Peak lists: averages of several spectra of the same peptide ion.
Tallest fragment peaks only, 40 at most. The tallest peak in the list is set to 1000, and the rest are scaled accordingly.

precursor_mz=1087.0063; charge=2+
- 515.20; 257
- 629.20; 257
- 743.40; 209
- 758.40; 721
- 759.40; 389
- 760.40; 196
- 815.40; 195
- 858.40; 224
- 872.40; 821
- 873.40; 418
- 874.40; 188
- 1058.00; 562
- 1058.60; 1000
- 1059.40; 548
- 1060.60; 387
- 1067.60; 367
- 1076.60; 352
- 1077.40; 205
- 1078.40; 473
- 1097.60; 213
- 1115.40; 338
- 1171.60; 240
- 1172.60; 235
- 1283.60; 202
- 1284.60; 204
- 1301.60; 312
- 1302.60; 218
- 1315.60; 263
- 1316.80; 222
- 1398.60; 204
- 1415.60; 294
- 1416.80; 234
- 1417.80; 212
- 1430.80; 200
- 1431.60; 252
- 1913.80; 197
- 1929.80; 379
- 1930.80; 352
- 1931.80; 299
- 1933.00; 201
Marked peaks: y7 758.40; y8 +N 872.40; y9 +W 1058.60; y10 +I 1171.60; y12 +GS 1315.60; y13 +D 1430.80; y18 1913.80; b7 743.40; b8 +D 858.40; b11 +GSI 1115.40; b12 +W 1301.60; b13 +N 1415.60; b18 1929.80; b11-H2O 1097.60; b12-H2O 1283.60; b13-NH3 1398.60; prec-H2O(2+) 1078.40; y7 isotope 759.40; y8 isotope 873.40; y9 isotope 1059.40; b12 isotope 1302.60; b18 isotope 1930.80
Sequence: C[Carbamidomethyl]VGIAEIDGSIWNPNGMDPK - 90%
Modifications: carbamidomethylation on C1 | Elemental formula: C93H145N25O31S2 | Matched intensity: 63%

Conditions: Organism: Danio rerio. Fragmentation technique: CID. MS2 resolution: low (0.5 m/z tolerance).